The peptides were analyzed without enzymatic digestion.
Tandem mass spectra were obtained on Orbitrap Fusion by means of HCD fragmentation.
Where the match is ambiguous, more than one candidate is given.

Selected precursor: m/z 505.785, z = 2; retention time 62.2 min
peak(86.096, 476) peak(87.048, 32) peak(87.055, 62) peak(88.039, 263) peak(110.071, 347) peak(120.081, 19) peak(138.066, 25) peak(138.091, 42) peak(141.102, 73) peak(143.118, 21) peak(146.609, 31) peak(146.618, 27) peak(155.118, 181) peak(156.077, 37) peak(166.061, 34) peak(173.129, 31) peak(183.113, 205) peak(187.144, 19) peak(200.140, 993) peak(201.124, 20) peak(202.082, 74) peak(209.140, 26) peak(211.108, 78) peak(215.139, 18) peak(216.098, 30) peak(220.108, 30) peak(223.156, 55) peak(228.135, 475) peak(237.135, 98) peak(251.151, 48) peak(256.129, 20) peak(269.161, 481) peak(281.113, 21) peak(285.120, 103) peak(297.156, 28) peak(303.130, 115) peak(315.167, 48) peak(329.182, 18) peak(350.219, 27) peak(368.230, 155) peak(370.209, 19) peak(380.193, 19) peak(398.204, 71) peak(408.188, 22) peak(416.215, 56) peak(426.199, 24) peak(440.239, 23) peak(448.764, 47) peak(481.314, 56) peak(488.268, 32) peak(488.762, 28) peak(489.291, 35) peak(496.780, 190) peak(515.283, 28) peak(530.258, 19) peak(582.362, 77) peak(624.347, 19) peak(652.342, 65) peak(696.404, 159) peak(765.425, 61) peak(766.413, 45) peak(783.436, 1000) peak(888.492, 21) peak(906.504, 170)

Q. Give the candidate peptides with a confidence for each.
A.
* NLSNTIVHI (confidence 0.99)

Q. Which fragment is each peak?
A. 86.10 [Imm-L/I]; 87.06 [a1]; 110.07 [Imm-H]; 173.13 [int. LS-CO]; 183.11 [int. LS-H2O]; 187.14 [int. TI-CO]; 200.14 [a2]; 201.12 [int. LS]; 202.08 [int. SN]; 209.14 [int. VH-CO]; 211.11 [b2-NH3]; 215.14 [int. TI]; 216.10 [int. NT]; 228.14 [b2]; 237.14 [int. VH]; 251.15 [y2-H2O]; 269.16 [y2]; 285.12 [int. SNT-H2O]; 297.16 [b3-H2O]; 303.13 [int. SNT]; 315.17 [b3]; 329.18 [int. NTI]; 350.22 [y3-H2O]; 368.23 [y3]; 416.22 [int. LSNT]; 440.24 [b8 2+]; 448.76 [y8 2+]; 481.31 [y4]; 496.78 [parent-H2O 2+]; 530.26 [b5]; 582.36 [y5]; 696.40 [y6]; 765.43 [y7-H2O]; 766.41 [y7-NH3]; 783.44 [y7]